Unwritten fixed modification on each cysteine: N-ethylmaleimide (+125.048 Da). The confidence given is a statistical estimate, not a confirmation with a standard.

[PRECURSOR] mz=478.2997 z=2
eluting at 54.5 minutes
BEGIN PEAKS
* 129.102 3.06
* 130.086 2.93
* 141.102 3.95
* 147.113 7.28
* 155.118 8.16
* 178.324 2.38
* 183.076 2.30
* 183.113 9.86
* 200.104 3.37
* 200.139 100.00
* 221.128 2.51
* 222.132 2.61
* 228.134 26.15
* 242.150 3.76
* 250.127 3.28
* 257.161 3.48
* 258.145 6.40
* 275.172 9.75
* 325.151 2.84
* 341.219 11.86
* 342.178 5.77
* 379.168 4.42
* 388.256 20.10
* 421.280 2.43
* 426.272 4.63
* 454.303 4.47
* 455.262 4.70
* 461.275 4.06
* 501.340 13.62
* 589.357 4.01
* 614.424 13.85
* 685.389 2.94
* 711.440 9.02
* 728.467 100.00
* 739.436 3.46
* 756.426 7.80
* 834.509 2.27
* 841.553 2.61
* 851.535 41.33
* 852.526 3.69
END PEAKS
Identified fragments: 129.10 y1-H2O | 130.09 y1-NH3 | 147.11 y1 | 200.14 a2 | 228.13 b2 | 242.15 int LQ | 257.16 y2-H2O | 258.15 y2-NH3 | 275.17 y2 | 325.15 b3-NH3 | 341.22 int INL | 342.18 b3 | 388.26 y3 | 421.28 y7^2 | 454.30 int INLI | 455.26 b4 | 501.34 y4 | 614.42 y5 | 711.44 y6-NH3 | 728.47 y6 | 841.55 y7
Peptide call: NINLILQK
How sure: 0.99
Precursor error: -1.4 ppm | Share of listed intensity explained: 75% | Bonds covered: 7 of 7 | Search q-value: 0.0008 | Neutral mass: 954.585 Da | Residues the ladder does not order: none

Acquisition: The study's record names Yarrowia lipolytica and Rhodotorula toruloides. Experimental condition: strain: IFO0880; material: cells; method: label-free data-dependent acquisition, Orbitrap Fusion Lumos. Protease: trypsin. Method used for fragmentation: HCD.